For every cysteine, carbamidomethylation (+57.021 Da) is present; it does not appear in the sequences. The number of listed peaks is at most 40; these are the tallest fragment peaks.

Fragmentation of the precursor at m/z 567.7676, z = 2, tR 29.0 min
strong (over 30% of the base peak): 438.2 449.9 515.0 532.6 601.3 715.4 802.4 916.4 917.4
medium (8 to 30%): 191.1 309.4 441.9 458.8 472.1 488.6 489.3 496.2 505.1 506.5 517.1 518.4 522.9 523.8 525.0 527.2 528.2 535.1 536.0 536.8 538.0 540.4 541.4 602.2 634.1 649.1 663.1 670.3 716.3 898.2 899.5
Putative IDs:
1. AFNSNYEQR[+6.0201] (prob. 0.99)
Modified residues: a heavy SILAC label on R9
Calculated mass: 1133.5197 Da
Mass error: +0.8 ppm
Share of listed intensity explained: 49%
Cleavages seen: 6 of 8
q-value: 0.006
Peak labels:
ion	m/z
a2	191.1
y3	438.2
y7-H2O²⁺	449.9
y7²⁺	458.8
b5-NH3	517.1
y8²⁺	532.6
y4	601.3
y4 iso1	602.2
y5	715.4
y6	802.4
y7	916.4
y7 iso1	917.4

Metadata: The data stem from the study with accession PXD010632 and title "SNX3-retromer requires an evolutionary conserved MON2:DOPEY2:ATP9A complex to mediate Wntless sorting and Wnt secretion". The sample was prepared from Homo sapiens. Sample conditions: strain: RPE-1; material: cell lysate; extract: GFP nanotrap immunoprecipitation; silac channels: GFP (light), GFP-SNX3 (medium), GFP-SNX12 (heavy). Enzyme used for proteolysis: trypsin. Data were collected with CID fragmentation on LTQ Orbitrap Velos. Fragments were measured at unit resolution, so match them within 0.5 m/z.